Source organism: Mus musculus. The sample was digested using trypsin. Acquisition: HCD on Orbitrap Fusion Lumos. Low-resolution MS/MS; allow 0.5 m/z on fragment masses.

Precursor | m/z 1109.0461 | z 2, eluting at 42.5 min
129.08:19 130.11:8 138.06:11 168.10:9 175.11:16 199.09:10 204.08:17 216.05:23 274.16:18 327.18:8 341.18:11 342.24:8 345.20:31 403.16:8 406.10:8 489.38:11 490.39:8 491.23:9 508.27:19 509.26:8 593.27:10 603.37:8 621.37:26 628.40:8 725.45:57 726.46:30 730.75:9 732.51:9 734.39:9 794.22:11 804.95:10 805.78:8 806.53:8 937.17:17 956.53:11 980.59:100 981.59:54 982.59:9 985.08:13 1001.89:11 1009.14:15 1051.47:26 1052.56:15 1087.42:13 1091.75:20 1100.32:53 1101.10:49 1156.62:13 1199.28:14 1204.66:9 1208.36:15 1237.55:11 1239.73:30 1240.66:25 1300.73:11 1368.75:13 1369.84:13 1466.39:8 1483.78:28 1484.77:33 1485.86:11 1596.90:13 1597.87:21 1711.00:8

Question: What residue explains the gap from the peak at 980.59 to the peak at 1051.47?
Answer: The interval measures 70.88 and matches alanine (A), residue mass 71.04.

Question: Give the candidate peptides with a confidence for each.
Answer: SQEYLLDEGMAPGTPPKEVR 0.99

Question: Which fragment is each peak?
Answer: y1 175.11, b2-NH3 199.09, b2 216.05, y2 274.16, b3-H2O 327.18, b3 345.20, y3 403.16, b4-NH3 491.23, b4 508.27, b4 13C 509.26, a5 593.27, b5-H2O 603.37, b5 621.37, y5 628.40, y6 725.45, y6 13C 726.46, b6 734.39, y17++ 937.17, y9 980.59, y9 13C 981.59, y10 1051.47, y10 13C 1052.56, parent-H2O++ 1100.32, b11 1237.55, y12 1239.73, y12 13C 1240.66, y13 1368.75, y13 13C 1369.84, y14 1483.78, y14 13C 1484.77, y15 1596.90